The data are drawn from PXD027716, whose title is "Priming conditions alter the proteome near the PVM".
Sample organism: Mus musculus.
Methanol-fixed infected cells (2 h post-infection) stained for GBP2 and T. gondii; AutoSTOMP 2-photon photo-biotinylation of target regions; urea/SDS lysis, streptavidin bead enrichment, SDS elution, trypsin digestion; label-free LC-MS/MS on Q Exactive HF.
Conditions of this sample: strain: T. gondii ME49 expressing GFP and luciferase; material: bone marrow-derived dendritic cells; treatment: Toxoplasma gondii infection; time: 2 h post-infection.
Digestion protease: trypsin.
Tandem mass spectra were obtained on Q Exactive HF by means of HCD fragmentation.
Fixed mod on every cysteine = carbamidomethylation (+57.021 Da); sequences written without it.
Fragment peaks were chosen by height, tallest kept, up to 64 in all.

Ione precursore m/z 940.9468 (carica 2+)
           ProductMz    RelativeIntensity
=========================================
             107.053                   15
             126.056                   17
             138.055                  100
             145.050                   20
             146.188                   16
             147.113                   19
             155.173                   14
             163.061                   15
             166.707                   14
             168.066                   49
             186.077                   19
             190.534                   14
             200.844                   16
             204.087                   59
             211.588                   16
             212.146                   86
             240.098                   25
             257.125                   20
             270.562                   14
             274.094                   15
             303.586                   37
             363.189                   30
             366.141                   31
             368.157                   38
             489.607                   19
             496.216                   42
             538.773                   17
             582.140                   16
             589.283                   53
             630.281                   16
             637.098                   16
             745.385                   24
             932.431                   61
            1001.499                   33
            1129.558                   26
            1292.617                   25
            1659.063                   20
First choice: [Gln->pyro-Glu]-QQQQQQQQQRPESEK
ID confidence: 99%
Other candidates: none
Modifications: cyclisation to pyroglutamate on the N-terminus | Formula: C75H121N27O30 | Theoretical neutral mass: 1879.8773 Da | Matched intensity: 35% | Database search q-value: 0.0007 | Source protein: ATP-dependent RNA helicase DHX29 (Dhx29, Q6PGC1) | Organism: Mus musculus | Residues whose order the peaks leave open: Q1-Q2, P11-E12, S13-E14
Matched peaks: {"parent-NH3^2": 932.431, "y_5": 589.283, "b_4": 496.216, "b_3": 368.157, "y_8": 1001.499, "y_3": 363.189, "y_9": 1129.558, "b_10": 1292.617, "b_2": 240.098, "y_6": 745.385, "y_1": 147.113}